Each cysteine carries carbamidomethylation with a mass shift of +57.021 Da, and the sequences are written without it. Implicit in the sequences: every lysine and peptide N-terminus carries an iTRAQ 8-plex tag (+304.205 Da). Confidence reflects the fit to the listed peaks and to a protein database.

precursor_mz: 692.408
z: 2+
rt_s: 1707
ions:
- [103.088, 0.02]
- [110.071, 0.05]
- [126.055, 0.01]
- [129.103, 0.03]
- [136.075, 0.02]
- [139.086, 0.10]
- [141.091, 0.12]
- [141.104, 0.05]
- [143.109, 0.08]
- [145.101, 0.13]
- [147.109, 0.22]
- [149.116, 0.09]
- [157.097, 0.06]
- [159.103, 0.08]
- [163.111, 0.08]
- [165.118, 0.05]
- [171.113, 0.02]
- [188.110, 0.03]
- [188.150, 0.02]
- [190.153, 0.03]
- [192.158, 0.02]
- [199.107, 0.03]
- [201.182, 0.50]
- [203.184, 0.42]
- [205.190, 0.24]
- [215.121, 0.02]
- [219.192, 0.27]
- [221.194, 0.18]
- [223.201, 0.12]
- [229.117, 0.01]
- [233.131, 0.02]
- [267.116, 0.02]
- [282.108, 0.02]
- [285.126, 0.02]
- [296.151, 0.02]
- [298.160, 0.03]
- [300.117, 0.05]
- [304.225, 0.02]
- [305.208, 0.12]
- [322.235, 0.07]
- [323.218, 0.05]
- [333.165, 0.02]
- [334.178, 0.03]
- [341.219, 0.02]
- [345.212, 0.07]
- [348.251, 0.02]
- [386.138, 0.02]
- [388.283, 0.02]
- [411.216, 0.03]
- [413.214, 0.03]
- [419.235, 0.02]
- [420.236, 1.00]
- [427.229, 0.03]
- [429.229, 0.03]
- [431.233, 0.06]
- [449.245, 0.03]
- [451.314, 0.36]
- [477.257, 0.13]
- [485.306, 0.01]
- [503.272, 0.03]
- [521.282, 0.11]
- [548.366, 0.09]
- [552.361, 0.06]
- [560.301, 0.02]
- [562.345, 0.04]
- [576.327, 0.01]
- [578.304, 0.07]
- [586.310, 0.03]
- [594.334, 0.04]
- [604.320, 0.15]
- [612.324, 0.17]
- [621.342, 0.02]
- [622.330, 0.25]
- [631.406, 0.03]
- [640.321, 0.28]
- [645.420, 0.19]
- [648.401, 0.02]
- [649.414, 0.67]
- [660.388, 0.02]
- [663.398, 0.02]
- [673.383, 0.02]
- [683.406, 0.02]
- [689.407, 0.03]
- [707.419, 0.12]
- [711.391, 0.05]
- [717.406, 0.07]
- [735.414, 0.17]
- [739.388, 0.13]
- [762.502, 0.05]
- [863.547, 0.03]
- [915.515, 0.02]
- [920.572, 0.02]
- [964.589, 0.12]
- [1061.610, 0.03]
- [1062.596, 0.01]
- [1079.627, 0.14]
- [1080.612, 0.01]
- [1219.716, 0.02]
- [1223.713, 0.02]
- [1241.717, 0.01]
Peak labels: 136.08 [immonium Y], 305.21 [intact tag], 420.24 [b1], 451.31 [y1], 477.26 [b2], 548.37 [y2], 612.32 [a3], 640.32 [b3], 645.42 [y3], 711.39 [a4], 739.39 [b4]
Top candidate: DGYVPPK (95%)
PTMs: only the fixed ones
Formula: C50[13C]14H102N14[15N]2O17
Bond coverage: 6 of 6
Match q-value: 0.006
Residues the ladder does not order: none
Probable second peptide in the scan: NTTIPTK [z=2] - 552.36 [y2], 621.34 [b3], 649.41 [y3], 762.50 [y4], 863.55 [y5], 964.59 [y6]

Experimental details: The origin of the sample is Capra hircus. Sample conditions: strain: Anhui white goat; material: ovary; itraq mix: prepubertal and pubertal ovaries. Digestion was done with trypsin. Source instrument: Q Exactive HF.